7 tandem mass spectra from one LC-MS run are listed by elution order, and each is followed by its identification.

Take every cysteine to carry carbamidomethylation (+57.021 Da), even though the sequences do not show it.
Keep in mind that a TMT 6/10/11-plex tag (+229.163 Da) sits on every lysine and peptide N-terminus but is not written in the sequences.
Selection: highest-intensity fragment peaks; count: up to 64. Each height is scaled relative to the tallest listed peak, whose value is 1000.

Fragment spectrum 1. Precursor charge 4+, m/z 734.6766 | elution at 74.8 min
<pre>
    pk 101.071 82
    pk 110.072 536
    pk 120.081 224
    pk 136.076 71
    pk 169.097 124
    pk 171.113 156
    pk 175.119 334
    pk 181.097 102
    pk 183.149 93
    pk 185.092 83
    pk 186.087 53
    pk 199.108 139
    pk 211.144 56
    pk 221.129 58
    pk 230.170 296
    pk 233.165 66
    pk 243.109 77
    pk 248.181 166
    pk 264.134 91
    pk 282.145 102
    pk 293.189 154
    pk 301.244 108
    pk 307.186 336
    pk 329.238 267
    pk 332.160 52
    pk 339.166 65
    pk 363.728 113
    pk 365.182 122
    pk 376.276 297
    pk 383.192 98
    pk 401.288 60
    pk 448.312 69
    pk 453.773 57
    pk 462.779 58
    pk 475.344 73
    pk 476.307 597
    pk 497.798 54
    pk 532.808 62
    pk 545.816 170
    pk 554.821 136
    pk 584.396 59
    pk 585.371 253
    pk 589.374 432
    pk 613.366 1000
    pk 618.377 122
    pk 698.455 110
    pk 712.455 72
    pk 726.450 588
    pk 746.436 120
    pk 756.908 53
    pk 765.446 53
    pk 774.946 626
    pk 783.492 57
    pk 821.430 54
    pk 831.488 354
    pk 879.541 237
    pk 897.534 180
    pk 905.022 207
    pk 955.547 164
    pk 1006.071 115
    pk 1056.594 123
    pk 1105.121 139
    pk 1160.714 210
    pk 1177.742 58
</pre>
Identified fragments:
* 613.37 = b_3
* 774.95 = y_14^2+
* 476.31 = b_2
* 726.45 = b_4
* 110.07 = imm H
* 589.37 = y_10^2+
* 831.49 = y_15^2+
* 307.19 = b_3^2+
* 175.12 = y_1
* 230.17 = cleaved tag
* 329.24 = b_1
* 585.37 = a_3
* 879.54 = y_7-NH3
* 120.08 = imm F
* 1160.71 = y_10-NH3
* 905.02 = y_16^2+
* 955.55 = y_17^2+
* 171.11 = internal-IG
* 1105.12 = y_20^2+
* 199.11 = internal-PT
* 554.82 = b_8-H2O^2+
* 169.10 = internal-PA
* 1056.59 = y_19^2+
* 746.44 = y_13^2+
* 1006.07 = y_18^2+
* 363.73 = b_4^2+
* 698.46 = a_4
* 301.24 = a_1
* 181.10 = internal-PT-H2O
* 183.15 = internal-LP-CO
* 101.07 = imm Q
* 243.11 = internal-GGQ
* 448.31 = a_2
* 401.29 = y_3
* 462.78 = b_6^2+
* 1177.74 = y_10
* 453.77 = b_6-H2O^2+
* 211.14 = internal-LP
* 186.09 = internal-GQ
Proposed sequence: VFHLPTTTFIGGQEPALPLREIIR via the M+1 peak
Chance of being right: 0.99
Also possible: n/a
Calculated monoisotopic mass: 2933.6694 Da
Bonds covered: 14 of 23

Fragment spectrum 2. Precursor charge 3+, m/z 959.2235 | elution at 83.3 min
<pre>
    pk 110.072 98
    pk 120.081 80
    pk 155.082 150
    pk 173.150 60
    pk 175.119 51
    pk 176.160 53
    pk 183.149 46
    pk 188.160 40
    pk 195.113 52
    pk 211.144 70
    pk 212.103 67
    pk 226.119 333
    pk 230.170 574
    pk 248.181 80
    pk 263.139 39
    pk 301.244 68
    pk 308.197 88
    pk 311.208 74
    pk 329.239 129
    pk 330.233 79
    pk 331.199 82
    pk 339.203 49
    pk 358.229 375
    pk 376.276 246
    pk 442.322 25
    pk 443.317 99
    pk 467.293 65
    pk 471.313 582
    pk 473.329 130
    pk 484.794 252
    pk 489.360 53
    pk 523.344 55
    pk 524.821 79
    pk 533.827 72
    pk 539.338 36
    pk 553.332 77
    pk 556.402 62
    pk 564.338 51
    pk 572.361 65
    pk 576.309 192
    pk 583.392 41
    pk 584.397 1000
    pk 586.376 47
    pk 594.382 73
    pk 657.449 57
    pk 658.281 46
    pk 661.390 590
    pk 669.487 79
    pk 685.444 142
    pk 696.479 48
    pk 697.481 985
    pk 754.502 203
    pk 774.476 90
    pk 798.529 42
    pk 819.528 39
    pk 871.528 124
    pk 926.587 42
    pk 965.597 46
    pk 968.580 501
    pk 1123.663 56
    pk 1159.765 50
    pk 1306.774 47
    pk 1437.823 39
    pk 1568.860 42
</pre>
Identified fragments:
* 584.40 = b_3
* 697.48 = b_4
* 661.39 = y_4
* 471.31 = b_2
* 230.17 = cleaved tag
* 968.58 = y_7
* 358.23 = b_1
* 226.12 = internal-PGA
* 484.79 = y_7^2+
* 754.50 = b_5
* 155.08 = internal-GP
* 871.53 = y_6
* 443.32 = a_2
* 774.48 = y_5
* 308.20 = internal-LPP
* 331.20 = y_4^2+
* 669.49 = a_4
* 330.23 = a_1
* 211.14 = internal-LP
* 212.10 = internal-PN
* 556.40 = a_3
* 1123.66 = b_9
* 195.11 = internal-PP
* 564.34 = y_3
* 339.20 = internal-PGAL
* 1306.77 = y_11
* 965.60 = b_7
* 183.15 = internal-LP-CO
* 1568.86 = b_14
* 819.53 = internal-PPLPGK
* 1437.82 = b_13
Proposed sequence: QILLGPNTGLSGGMPGALPPLPGKM via the M+1 peak
Chance of being right: 0.99
Also possible: n/a
Calculated monoisotopic mass: 2873.6277 Da
Bonds covered: 14 of 24

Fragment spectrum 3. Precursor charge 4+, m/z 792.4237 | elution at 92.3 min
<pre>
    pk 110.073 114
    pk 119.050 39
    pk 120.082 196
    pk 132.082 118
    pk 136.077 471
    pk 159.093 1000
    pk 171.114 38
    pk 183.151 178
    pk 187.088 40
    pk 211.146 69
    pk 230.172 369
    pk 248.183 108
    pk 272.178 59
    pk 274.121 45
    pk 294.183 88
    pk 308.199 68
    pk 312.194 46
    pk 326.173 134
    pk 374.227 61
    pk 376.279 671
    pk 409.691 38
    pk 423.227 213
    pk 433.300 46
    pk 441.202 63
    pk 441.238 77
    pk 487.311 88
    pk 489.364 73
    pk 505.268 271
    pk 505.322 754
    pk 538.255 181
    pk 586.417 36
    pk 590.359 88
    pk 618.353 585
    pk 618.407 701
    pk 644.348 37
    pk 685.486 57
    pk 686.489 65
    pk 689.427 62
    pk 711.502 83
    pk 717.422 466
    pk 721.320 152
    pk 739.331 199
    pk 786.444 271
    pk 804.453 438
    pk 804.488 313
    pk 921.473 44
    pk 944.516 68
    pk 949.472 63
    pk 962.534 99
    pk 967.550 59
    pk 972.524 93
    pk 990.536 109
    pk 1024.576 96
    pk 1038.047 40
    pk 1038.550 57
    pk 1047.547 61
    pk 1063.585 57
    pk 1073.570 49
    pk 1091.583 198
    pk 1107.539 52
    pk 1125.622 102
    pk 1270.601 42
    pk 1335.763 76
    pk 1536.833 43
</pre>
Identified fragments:
* 159.09 = imm W
* 505.32 = y_2
* 618.41 = y_3
* 376.28 = y_1
* 618.35 = b_4
* 136.08 = imm Y
* 717.42 = b_5
* 804.45 = b_6
* 230.17 = cleaved tag
* 804.49 = y_4
* 786.44 = b_6-H2O
* 505.27 = b_3
* 423.23 = internal-PPLD
* 1091.58 = b_8
* 183.15 = internal-PL-CO
* 326.17 = internal-PLD
* 990.54 = b_7
* 1125.62 = y_7
* 962.53 = a_7
* 1024.58 = y_6
* 972.52 = b_7-H2O
* 487.31 = y_2-H2O
* 294.18 = internal-PIT-H2O
* 590.36 = a_4
* 1335.76 = y_9
* 211.15 = internal-PL
* 308.20 = internal-PPL
* 689.43 = a_5
* 374.23 = b_2
* 967.55 = y_5
* 1063.59 = a_8
* 1073.57 = b_8-H2O
* 312.19 = internal-PIT
* 274.12 = internal-SW
* 1536.83 = y_12
Proposed sequence: GSMLVSWTPPLDNGGSPITGYWLEK via the M+3 peak
Chance of being right: 0.90
Also possible: GSMLVSWTPPLDN[+0.9840]GGSPITGYWLEK via the M+2 peak (0.10)
A deamidated peptide is hard to tell from a heavier isotope of the unmodified one.
Calculated monoisotopic mass: 3162.6466 Da
Bonds covered: 16 of 24

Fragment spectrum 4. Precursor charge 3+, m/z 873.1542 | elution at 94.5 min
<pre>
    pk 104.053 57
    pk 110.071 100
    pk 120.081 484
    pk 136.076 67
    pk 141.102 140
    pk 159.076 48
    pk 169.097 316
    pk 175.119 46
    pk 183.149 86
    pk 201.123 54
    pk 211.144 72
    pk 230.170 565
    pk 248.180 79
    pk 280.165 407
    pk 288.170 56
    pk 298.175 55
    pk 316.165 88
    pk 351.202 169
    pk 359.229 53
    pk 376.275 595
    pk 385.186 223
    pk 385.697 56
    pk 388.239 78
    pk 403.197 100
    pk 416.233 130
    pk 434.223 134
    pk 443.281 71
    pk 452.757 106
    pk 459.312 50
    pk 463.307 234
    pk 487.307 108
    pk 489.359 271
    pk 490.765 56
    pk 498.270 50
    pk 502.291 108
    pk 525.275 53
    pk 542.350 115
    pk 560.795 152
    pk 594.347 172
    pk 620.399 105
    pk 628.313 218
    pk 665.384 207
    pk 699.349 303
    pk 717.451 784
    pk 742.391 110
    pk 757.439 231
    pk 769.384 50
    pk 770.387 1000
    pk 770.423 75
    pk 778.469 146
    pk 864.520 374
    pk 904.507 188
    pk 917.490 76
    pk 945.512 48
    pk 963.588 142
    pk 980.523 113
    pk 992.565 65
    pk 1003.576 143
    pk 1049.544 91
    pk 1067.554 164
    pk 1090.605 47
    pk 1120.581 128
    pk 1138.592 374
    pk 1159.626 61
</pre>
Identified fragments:
* 770.39 = b_6
* 717.45 = y_4
* 376.28 = y_1
* 230.17 = cleaved tag
* 120.08 = imm F
* 280.17 = internal-PLS-H2O
* 864.52 = y_5
* 1138.59 = b_10
* 169.10 = internal-AP
* 699.35 = b_5
* 489.36 = y_2
* 628.31 = b_4
* 1067.55 = b_9
* 963.59 = y_6
* 141.10 = internal-AP-CO
* 416.23 = b_2
* 1120.58 = b_10-H2O
* 980.52 = b_8
* 742.39 = a_6
* 620.40 = y_3
* 403.20 = internal-PAFS
* 1049.54 = b_9-H2O
* 316.17 = internal-PAF
* 183.15 = internal-PL-CO
* 388.24 = a_2
* 211.14 = internal-PL
* 104.05 = imm M
* 298.18 = internal-PLS
* 201.12 = internal-LS
* 359.23 = y_4^2+
* 159.08 = internal-SA
Proposed sequence: GEPDAAPLSAPAFSLVFPMLK via the M+1 peak
Chance of being right: 0.99
Also possible: n/a
Calculated monoisotopic mass: 2615.4439 Da
Bonds covered: 13 of 20

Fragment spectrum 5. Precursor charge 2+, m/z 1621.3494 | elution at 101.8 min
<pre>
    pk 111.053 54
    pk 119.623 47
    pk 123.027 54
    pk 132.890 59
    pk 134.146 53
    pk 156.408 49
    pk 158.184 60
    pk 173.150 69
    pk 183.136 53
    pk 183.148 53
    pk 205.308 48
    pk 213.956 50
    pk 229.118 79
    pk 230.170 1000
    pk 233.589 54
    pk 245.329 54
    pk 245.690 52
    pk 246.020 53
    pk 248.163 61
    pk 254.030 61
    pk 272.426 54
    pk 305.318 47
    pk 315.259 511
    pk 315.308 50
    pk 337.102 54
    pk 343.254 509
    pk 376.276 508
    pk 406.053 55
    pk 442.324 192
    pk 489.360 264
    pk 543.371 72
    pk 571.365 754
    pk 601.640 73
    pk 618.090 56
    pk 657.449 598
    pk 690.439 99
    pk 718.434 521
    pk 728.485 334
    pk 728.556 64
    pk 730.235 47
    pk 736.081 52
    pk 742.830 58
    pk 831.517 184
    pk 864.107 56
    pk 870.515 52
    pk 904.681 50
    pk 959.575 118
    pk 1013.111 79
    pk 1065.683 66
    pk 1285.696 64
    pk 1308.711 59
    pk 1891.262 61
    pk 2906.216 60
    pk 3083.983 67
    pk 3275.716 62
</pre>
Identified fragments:
* 230.17 = cleaved tag
* 571.37 = b_3
* 657.45 = y_4
* 718.43 = b_4
* 315.26 = a_1
* 343.25 = b_1
* 376.28 = y_1
* 728.49 = y_5
* 489.36 = y_2
* 442.32 = b_2
* 831.52 = b_5
* 959.58 = b_6
* 690.44 = a_4
* 229.12 = internal-VE
* 543.37 = a_3
* 1285.70 = y_11
* 1308.71 = b_9
Proposed sequence: IVEFLQSFDEITAMTGDGVNDAPALK via the M+2 peak
Chance of being right: 0.90
Also possible: n/a
Calculated monoisotopic mass: 3238.6837 Da
Bonds covered: 12 of 25

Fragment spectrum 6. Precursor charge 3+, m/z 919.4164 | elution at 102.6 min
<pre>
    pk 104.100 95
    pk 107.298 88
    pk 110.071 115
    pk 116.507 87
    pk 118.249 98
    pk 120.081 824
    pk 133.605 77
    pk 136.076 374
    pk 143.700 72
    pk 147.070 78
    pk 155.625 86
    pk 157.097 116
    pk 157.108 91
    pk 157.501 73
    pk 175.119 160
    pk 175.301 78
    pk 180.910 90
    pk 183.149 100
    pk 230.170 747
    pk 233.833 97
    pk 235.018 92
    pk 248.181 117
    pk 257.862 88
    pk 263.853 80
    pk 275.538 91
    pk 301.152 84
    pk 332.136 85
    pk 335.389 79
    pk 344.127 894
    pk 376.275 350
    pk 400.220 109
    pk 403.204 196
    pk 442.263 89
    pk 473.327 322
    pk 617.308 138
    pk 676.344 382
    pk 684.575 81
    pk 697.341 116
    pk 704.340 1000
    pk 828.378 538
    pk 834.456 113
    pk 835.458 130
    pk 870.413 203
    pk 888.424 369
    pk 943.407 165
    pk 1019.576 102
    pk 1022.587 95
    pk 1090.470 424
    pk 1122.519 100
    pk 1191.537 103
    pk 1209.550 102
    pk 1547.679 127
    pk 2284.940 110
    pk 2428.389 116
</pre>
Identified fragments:
* 704.34 = b_6
* 344.13 = internal-PMD
* 120.08 = imm F
* 230.17 = cleaved tag
* 828.38 = y_8
* 1090.47 = y_10
* 676.34 = a_6
* 888.42 = b_8
* 870.41 = b_8-H2O
* 403.20 = y_5
* 943.41 = y_9
* 175.12 = y_1
* 617.31 = b_5
* 697.34 = y_7
* 1191.54 = b_11-H2O
* 1209.55 = b_11
* 1122.52 = b_10
* 157.11 = y_1-H2O
Proposed sequence: EGGSGSPSFSSPMDIFDMFFGGGGR via the M+1 peak
Chance of being right: 0.90
Also possible: n/a
Calculated monoisotopic mass: 2754.2257 Da
Bonds covered: 11 of 24

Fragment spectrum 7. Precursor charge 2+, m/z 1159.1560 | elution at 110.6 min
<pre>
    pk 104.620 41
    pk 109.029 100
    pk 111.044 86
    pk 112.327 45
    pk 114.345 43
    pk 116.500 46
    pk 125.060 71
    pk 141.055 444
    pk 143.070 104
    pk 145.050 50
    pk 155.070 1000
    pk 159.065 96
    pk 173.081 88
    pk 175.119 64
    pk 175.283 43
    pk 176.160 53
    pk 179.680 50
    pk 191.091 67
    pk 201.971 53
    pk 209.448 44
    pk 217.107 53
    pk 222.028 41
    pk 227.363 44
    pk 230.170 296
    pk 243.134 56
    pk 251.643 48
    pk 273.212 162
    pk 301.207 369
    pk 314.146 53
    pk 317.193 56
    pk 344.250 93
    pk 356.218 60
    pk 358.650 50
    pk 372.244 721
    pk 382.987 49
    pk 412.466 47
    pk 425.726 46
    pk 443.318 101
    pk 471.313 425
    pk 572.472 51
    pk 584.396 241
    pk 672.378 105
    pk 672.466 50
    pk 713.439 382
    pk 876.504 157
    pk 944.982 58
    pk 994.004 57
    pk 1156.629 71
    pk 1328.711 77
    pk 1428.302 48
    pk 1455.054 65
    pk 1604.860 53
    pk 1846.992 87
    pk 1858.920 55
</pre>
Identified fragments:
* 372.24 = b_2
* 471.31 = b_3
* 713.44 = b_5
* 301.21 = b_1
* 230.17 = cleaved tag
* 584.40 = b_4
* 273.21 = a_1
* 876.50 = b_6
* 672.38 = y_7
* 443.32 = a_3
* 344.25 = a_2
* 1846.99 = y_17
* 1328.71 = y_13
* 1156.63 = y_11
* 175.12 = y_1
* 356.22 = internal-EIL
* 243.13 = internal-LE
* 317.19 = y_3
* 314.15 = internal-AGNA
* 1604.86 = y_15
Proposed sequence: AAVLEYLTAEILELAGNAAR
Chance of being right: 0.99
Also possible: n/a
Calculated monoisotopic mass: 2316.2892 Da
Bonds covered: 11 of 19

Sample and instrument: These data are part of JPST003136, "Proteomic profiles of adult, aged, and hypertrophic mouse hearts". Material from Mus musculus was analysed. Sample conditions: strain: C57BL/6J; material: heart left ventricle. The proteins had been digested by trypsin. Instrument used: Q Exactive. Fragmentation used: HCD.